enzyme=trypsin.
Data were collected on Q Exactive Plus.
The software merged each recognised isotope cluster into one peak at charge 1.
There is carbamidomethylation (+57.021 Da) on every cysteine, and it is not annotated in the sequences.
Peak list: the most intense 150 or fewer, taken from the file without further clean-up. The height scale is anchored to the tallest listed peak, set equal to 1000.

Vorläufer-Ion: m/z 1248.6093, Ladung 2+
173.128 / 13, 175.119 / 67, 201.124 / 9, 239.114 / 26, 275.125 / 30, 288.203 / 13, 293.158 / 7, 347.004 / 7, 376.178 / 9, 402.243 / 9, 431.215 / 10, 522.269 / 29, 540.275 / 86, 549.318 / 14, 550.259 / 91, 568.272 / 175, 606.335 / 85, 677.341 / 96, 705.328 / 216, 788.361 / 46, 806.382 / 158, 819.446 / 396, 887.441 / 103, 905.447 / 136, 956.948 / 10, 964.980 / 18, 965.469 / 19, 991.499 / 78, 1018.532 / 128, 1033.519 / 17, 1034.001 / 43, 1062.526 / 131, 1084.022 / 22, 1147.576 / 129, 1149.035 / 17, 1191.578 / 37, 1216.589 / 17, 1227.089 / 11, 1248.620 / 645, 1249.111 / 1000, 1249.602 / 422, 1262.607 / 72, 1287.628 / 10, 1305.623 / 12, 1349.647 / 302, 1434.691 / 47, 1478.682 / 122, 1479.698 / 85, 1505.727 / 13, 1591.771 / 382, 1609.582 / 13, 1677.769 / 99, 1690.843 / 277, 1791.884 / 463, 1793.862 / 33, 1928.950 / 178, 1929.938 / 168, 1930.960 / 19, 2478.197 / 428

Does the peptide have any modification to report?
The answer is no.

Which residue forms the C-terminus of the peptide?
R, that is, arginine.

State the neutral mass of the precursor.
The neutral mass is 2495.204 Da, from (m/z − 1.00728) × 2.

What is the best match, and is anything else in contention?
SIETHHTVLESAEAGDNVGFNLR, high

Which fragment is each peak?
{"175.119": "y1 +R", "288.203": "y2 +L", "402.243": "y3 +N", "549.318": "y4 +F", "606.335": "y5 +G", "819.446": "y7 +NV", "991.499": "y9 +GD", "1062.526": "y10 +A", "1191.578": "y11 +E", "1262.607": "y12 +A", "1349.647": "y13 +S", "1478.682": "y14 +E", "1591.771": "y15 +L", "1690.843": "y16 +V", "1791.884": "y17 +T", "1928.950": "y18 +H", "964.980": "y18^2", "1033.519": "y19^2 +H", "1084.022": "y20^2 +T", "201.124": "b2 +SI", "431.215": "b4 +ET", "568.272": "b5 +H", "705.328": "b6 +H", "806.382": "b7 +T", "905.447": "b8 +V", "1018.532": "b9 +L", "1147.576": "b10 +E", "1305.623": "b12 +SA", "1434.691": "b13 +E", "1505.727": "b14 +A", "1677.769": "b16 +GD", "550.259": "b5-H2O", "788.361": "b7-H2O", "887.441": "b8-H2O", "1216.589": "b11-H2O", "1287.628": "b12-H2O", "173.128": "a2", "540.275": "a5", "677.341": "a6", "239.114": "internal-TH", "275.125": "internal-HH", "1929.938": "y18+i"}

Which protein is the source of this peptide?
Elongation factor 1-alpha (ef1a, A0A060HQ54), residues 279 to 301.